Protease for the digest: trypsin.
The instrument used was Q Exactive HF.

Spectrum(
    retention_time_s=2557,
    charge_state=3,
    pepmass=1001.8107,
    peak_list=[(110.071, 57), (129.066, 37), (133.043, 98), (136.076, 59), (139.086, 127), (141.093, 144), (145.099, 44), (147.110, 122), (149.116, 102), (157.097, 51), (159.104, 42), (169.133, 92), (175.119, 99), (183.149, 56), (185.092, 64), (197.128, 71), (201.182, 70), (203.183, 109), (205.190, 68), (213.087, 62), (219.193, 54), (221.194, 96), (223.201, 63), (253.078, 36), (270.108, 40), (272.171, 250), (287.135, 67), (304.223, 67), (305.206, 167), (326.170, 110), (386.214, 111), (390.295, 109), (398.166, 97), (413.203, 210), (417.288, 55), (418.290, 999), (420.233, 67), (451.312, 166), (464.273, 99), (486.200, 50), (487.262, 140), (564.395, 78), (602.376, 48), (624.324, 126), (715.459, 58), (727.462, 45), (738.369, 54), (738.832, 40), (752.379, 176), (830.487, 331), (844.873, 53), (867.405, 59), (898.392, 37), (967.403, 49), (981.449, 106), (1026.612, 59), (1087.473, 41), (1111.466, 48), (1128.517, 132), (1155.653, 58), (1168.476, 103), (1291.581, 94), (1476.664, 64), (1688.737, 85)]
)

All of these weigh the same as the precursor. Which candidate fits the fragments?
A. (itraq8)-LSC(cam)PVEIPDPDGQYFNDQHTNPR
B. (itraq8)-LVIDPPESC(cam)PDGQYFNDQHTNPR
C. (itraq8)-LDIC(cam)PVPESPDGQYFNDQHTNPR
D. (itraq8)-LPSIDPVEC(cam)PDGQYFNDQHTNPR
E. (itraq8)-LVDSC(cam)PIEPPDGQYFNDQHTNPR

Candidate D. b and y ion matches: 15 for A, 16 for B, 15 for C, 20 for D and 15 for E.

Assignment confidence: high, 99%
Ions assigned: 175.12 y1; 272.17 y2; 386.21 y3; 487.26 y4; 624.32 y5; 752.38 y6; 867.41 y7; 981.45 y8; 1128.52 y9; 1291.58 y10; 1476.66 y12; 738.83 y12(2+); 1688.74 y14; 844.87 y14(2+); 1087.47 y18(2+); 602.38 b3; 715.46 b4; 830.49 b5; 1026.61 b7; 1155.65 b8; 157.10 int PS-CO; 169.13 int PV-CO; 185.09 int PS; 197.13 int PV; 213.09 int DP; 270.11 int PDG; 326.17 int IDP; 398.17 int PDGQ; 413.20 int PSID; 486.20 int PVEC(cam); 110.07 immonium H; 133.04 immonium C(cam); 136.08 immonium Y